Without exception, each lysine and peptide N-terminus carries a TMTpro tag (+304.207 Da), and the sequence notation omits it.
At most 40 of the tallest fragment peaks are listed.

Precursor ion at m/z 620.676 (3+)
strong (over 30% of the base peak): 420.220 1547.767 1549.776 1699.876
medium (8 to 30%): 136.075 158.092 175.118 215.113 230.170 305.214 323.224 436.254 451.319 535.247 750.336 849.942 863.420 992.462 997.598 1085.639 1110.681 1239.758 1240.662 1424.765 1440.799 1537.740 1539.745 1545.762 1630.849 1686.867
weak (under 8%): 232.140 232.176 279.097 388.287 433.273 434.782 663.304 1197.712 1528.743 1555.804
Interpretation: MKELSQDSTGR (confidence 0.99)
Mods: only the fixed ones
Elemental formula: C65[13C]14H136N18[15N]4O26S
Calculated mass: 1859.0068 Da
Cleavages seen: 9 of 10
From protein: Spermine synthase (Sms, P97355)
Position in protein: 97-107
Protein's organism: Mus musculus
Order not shown by the fragments: S8-T9
Labelled peaks:
175.118 y1
232.140 y2
420.220 y4
535.247 y5
663.304 y6
750.336 y7
863.420 y8
992.462 y9
1424.765 y10
436.254 b1
434.782 b2(2+)
997.598 b3
1110.681 b4
1197.712 b5
1440.799 b7
158.092 y1-NH3
215.113 y2-NH3
305.214 intact tag

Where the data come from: Organism of origin: Mus musculus. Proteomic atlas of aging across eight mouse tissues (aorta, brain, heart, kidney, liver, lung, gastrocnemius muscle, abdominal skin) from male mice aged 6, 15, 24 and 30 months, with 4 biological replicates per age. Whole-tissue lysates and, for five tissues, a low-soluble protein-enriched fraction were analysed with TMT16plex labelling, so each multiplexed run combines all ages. Recorded for this sample: strain: C57BL/6J; genotype: wild type; mixed in run: ages 6, 15, 24 and 30 months. Protease used: trypsin. Note that the instrument was Orbitrap Fusion Lumos.